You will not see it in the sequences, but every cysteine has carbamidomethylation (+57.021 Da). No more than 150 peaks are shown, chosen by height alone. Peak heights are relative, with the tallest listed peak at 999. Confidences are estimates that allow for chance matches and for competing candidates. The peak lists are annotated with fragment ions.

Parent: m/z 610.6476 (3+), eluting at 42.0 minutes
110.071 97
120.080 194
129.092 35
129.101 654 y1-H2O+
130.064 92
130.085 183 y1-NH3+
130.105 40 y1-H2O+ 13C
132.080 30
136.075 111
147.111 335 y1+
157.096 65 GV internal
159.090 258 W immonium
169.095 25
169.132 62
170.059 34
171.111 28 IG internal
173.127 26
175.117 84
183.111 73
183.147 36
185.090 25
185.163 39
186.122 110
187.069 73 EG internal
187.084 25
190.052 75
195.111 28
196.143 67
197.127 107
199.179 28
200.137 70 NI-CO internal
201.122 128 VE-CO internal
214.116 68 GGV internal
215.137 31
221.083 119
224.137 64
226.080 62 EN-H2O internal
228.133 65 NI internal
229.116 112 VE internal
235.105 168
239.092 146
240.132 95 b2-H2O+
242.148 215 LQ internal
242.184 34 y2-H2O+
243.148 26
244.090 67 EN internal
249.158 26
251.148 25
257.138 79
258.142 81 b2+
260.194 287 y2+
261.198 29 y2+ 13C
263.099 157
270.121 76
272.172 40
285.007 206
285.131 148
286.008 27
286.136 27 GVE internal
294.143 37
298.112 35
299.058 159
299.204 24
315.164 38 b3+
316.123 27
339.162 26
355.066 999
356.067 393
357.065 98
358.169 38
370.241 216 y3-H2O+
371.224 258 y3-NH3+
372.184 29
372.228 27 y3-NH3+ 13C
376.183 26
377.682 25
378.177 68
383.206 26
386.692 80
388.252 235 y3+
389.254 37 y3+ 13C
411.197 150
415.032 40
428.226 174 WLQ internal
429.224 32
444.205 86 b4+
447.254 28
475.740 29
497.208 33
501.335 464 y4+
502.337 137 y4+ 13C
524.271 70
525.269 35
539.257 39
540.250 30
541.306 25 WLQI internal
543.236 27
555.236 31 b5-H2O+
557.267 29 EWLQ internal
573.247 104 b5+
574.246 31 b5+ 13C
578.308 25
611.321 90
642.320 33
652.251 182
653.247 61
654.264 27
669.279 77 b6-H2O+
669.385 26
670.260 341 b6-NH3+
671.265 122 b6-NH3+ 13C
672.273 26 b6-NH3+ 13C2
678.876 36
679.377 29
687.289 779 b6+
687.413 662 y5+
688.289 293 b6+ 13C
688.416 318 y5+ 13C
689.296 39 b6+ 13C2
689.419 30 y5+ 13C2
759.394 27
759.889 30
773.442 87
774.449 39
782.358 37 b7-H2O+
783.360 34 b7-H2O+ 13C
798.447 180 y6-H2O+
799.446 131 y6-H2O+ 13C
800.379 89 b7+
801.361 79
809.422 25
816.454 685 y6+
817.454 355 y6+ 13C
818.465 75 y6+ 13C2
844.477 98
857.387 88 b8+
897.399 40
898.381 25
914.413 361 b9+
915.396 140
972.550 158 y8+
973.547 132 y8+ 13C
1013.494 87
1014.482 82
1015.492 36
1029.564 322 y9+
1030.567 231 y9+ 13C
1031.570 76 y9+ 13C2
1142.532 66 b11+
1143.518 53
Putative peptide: KEGEENIGGVEWLQIK via the M+1 peak
Estimated probability: 90%
Alternatives: none found
Calculated mass: 1827.9367 Da; Share of listed intensity explained: 61%; Bonds covered: 14 of 15; Source protein: General transcription factor 3C polypeptide 6 (GTF3C6, Q969F1); Species: Homo sapiens; Neutral mass: 1828.921 Da (M+1 peak); Residues the ladder does not order: K1-E2

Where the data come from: Taxon: Homo sapiens. Digestion: trypsin. Ions fragmented via HCD.